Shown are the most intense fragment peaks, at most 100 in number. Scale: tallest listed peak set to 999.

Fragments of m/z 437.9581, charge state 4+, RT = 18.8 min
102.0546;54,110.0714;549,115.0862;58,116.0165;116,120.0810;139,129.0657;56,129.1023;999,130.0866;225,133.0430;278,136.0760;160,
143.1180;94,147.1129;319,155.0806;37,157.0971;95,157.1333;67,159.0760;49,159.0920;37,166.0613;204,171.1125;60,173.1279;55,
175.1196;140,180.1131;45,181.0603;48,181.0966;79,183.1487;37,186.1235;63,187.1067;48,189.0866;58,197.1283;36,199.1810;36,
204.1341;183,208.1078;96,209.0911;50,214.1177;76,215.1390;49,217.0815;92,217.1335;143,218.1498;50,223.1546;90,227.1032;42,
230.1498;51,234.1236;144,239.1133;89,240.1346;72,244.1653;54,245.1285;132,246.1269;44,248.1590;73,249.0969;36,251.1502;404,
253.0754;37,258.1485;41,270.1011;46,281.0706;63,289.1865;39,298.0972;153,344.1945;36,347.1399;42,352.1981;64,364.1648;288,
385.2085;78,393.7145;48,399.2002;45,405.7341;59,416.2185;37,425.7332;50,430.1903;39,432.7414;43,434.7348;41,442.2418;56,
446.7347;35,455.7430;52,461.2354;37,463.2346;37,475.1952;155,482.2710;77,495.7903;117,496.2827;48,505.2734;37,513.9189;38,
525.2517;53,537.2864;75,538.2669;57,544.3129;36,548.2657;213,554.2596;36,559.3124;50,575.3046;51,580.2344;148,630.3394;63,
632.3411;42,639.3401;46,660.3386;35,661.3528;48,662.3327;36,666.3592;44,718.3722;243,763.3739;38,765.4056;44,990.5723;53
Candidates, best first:
* IHTGEKPFVC(cam)SEC(cam)GK 99%
Modifications: carbamidomethylation on C10 and carbamidomethylation on C13; Monoisotopic mass: 1747.8022 Da; Precursor error: +0.6 ppm; Explained intensity: 45%; Bonds covered: 10 of 14; Precursor neutral mass: 1747.803 Da
Fragment ions: 102.0546 [imm E], 110.0714 [imm H], 120.0810 [imm F], 129.1023 [y1-H2O], 130.0866 [y1-NH3], 133.0430 [imm C(cam)], 147.1129 [y1], 186.1235 [y2-H2O], 187.1067 [y2-NH3], 204.1341 [y2], 223.1546 [a2], 251.1502 [b2], 344.1945 [internal PFV], 347.1399 [y3-NH3], 352.1981 [b3], 364.1648 [y3], 446.7347 [b8-H2O²⁺], 455.7430 [b8²⁺], 475.1952 [y4-H2O], 505.2734 [b9²⁺], 538.2669 [b5], 580.2344 [y5], 666.3592 [b6]

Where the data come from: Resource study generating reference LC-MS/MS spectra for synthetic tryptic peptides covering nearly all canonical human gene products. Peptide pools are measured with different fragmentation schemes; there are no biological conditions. Conditions of this sample: run type: standard. The method of fragmentation was HCD. Source: synthetic peptides.